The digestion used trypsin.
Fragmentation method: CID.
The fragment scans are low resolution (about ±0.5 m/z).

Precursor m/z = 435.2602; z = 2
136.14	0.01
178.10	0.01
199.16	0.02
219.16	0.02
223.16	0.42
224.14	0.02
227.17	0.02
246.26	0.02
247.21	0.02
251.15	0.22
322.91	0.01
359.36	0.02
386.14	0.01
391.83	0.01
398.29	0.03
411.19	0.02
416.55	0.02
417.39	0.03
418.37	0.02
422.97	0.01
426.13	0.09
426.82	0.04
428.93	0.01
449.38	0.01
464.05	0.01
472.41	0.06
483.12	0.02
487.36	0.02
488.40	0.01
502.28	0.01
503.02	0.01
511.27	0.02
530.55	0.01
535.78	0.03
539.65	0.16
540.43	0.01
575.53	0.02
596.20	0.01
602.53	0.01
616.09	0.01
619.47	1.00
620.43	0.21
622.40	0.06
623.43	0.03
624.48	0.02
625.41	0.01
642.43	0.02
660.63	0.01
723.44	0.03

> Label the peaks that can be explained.
359.36 = y3+, 472.41 = y4+, 619.47 = y5+, 251.15 = b2+, 398.29 = b3+, 511.27 = b4+, 723.44 = b6+, 223.16 = a2+, 426.13 = precursor-H2O++, 620.43 = y5+ 13C

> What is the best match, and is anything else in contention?
SYFLIVK
Probability: 99%